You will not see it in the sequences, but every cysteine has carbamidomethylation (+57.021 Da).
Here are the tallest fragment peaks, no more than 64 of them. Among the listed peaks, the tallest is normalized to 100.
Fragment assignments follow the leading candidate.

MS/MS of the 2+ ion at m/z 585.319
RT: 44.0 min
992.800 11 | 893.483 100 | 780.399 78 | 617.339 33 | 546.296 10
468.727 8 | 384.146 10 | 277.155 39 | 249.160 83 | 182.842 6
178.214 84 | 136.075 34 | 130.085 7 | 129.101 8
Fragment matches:
- y3 +K(gg)ER, 546.296
- y4 +A, 617.339
- y5 +Y, 780.399
- y6 +I, 893.483
- b2 +YI, 277.155
- a2, 249.160
- Y immonium, 136.075
Possible sequences:
- YIIYAK(gg)ER (99%)
Modified residues: a diglycine remnant of ubiquitin on K6
Monoisotopic mass: 1168.6241 Da
Backbone bonds with an ion: 4 of 7
Protein: DNA replication licensing factor MCM2 (MCM2, P49736)
Residues: 723-730
Organism: Homo sapiens
Precursor neutral mass: 1168.623 Da

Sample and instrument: Organism of origin: Homo sapiens. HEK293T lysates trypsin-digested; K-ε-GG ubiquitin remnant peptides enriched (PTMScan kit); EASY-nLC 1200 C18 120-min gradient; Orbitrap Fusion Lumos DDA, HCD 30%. Sample conditions: strain: HEK293T; material: cells; genotype: mysterin RING finger mutant (H4014N) overexpression; extract: K-ε-GG ubiquitin remnant peptide enrichment. The proteins underwent trypsin digestion. Spectra were recorded on Orbitrap Fusion Lumos using HCD fragmentation.